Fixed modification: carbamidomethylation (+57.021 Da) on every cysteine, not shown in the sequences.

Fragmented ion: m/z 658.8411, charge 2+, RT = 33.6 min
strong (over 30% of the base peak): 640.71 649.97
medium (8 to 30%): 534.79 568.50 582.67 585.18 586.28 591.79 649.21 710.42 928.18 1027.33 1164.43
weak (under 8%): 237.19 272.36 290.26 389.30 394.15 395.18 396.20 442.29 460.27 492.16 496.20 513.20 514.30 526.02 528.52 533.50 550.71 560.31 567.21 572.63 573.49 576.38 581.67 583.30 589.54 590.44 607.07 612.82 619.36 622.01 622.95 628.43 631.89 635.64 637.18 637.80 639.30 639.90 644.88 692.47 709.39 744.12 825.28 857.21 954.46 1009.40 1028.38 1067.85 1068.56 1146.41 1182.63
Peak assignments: y4 = 460.27 | y6 +HL = 710.42 | y7 +D = 825.28 | y9 +NE = 1068.56 | y9^2 = 534.79 | y10^2 +T = 585.18 | b4 = 492.16 | b5 +D = 607.07 | b6 +H = 744.12 | b7 +L = 857.21 | b8 +A = 928.18 | b9 +V = 1027.33 | b10 +H = 1164.43 | b10^2 = 582.67 | b9-18 = 1009.40 | b10-18 = 1146.41 | precursor-18^2 = 649.97 | b9+i = 1028.38
Likeliest peptide: FTNEDHLAVHK[Label:13C(6)]
Match confidence: 99%
Next best: none
Monoisotopic mass: 1315.6616 Da | Precursor error: +4.6 ppm | Intensity explained: 49% | Bonds covered: 9 of 10

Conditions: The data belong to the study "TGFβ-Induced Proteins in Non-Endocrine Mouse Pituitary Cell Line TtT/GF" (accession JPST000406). The biological source of the sample is Mus musculus. Experimental condition: strain: TtT/GF; material: cultured cells; silac mix: vehicle (light) and SB431542 TGFβ receptor I inhibitor (heavy); fraction: fraction 13. The digestion used trypsin. The data come from LTQ Orbitrap. Fragment m/z values are accurate only to about 0.5.